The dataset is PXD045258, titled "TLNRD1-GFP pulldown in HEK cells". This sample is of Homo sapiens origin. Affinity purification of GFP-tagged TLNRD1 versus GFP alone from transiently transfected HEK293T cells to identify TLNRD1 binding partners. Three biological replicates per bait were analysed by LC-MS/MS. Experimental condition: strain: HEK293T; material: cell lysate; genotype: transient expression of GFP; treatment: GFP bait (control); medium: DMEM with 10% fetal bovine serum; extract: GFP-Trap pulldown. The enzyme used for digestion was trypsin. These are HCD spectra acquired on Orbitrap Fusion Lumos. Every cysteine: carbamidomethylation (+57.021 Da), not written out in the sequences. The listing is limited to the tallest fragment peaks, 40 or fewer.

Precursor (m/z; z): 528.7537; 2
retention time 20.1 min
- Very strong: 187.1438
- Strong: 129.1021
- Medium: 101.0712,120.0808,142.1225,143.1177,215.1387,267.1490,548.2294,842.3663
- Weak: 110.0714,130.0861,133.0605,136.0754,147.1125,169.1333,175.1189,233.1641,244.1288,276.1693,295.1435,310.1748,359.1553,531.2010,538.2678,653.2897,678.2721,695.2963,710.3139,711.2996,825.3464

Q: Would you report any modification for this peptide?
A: The answer is no.

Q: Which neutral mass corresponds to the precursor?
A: Computed: 1055.493 Da. Method: (m/z − 1.00728) × 2.

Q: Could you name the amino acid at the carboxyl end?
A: Asparagine, symbol N.

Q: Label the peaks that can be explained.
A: {"133.06": "y1 +N", "548.23": "y5", "695.30": "y6 +F", "842.37": "y7 +F", "215.14": "b2 +TI", "531.20": "y5-NH3", "678.27": "y6-NH3", "825.35": "y7-NH3", "187.14": "a2", "244.13": "int KD", "267.15": "int FF-CO", "276.17": "int FK", "295.14": "int FF", "359.16": "int KDD", "538.27": "int FFKD", "120.08": "imm. F"}

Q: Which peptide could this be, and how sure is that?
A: TIFFKDDGN (near certain)

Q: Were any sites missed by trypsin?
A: Total missed: 1 (after K5).

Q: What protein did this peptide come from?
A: Green fluorescent protein (GFP, P42212, Aequorea victoria), residues 97 to 105.

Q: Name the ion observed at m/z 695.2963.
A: Ion: y6. m/z: 695.2963. Corresponds to the last 6 residues (FKDDGN), charge 1+.

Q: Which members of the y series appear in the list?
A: y1, y5, y6 and y7.